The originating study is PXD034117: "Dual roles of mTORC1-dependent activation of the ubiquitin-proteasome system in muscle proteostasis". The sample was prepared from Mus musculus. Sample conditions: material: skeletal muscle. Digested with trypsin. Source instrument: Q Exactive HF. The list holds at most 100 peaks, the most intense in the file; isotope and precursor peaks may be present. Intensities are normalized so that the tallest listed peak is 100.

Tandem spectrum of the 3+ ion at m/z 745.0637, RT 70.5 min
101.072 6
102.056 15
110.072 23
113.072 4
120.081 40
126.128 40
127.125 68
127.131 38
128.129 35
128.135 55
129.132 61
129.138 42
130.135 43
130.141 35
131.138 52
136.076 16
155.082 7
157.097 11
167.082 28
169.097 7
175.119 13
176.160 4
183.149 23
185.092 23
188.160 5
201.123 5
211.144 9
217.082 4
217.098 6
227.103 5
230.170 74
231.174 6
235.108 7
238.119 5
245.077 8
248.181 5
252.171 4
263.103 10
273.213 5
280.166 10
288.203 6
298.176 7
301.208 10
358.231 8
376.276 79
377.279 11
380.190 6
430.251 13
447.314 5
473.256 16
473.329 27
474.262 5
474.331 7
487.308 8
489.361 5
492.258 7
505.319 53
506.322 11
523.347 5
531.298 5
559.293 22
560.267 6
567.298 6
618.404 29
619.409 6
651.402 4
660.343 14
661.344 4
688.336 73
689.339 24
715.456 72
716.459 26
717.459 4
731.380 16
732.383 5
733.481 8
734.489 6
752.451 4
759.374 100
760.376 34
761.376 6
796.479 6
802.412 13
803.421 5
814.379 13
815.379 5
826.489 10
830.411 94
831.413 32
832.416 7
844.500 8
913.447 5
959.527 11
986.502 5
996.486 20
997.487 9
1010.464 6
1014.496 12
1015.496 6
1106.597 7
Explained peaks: 376.276 y1 +K[TMT6plex], 505.319 y2 +E, 618.404 y3 +L, 715.456 y4 +P, 358.231 y4++, 844.500 y5 +E, 959.527 y6 +D, 1106.597 y7 +F, 301.208 b1 +[TMT6plex]-A, 430.251 b2 +E, 559.293 b3 +E, 688.336 b4 +E, 759.374 b5 +A, 830.411 b6 +A, 1014.496 b8 +PS, 487.308 y2-H2O, 826.489 y5-H2O, 996.486 b8-H2O, 273.213 a1, 531.298 a3, 660.343 a4, 731.380 a5, 802.412 a6, 986.502 a8, 157.097 internal-PS-CO, 167.082 internal-PS-H2O, 169.097 internal-AP, 183.149 internal-PL-CO, 185.092 internal-PS, 201.123 internal-SI, 211.144 internal-PL, 217.082 internal-DE-CO, 227.103 internal-EP, 235.108 internal-FD-CO, 245.077 internal-DE, 263.103 internal-FD, 280.166 internal-PSI-H2O, 298.176 internal-PSI, 102.056 imm(E), 120.081 imm(F), 230.170 tag ion, 126.128 reporter ion, 127.125 reporter ion, 127.131 reporter ion, 128.129 reporter ion, 128.135 reporter ion, 129.132 reporter ion, 129.138 reporter ion, 130.135 reporter ion, 130.141 reporter ion, 131.138 reporter ion, 231.174 tag ion 13C, 377.279 y1 13C, 506.322 y2 13C, 619.409 y3 13C, 661.344 a4 13C, 689.339 b4 13C, 716.459 y4 13C, 717.459 y4 13C2, 732.383 a5 13C, 760.376 b5 13C, 761.376 b5 13C2, 803.421 a6 13C, 831.413 b6 13C, 832.416 b6 13C2, 997.487 b8-H2O 13C, 1015.496 b8 13C
Call: [TMT6plex]-AEEEAAPSIFDEPLEK[TMT6plex]
Match confidence: firm, 99%
Lower-ranked matches: nothing close
Mods: a TMT 6/10/11-plex tag on the N-terminus and a TMT 6/10/11-plex tag on K16
Elemental formula: C94[13C]8H159N19[15N]2O34
Calculated monoisotopic mass: 2232.1567 Da
Cleavages seen: 14 of 15
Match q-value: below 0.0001
Organism: Mus musculus
Observed mass: 2232.169 Da
Order not fixed by the main ion series: P7-S8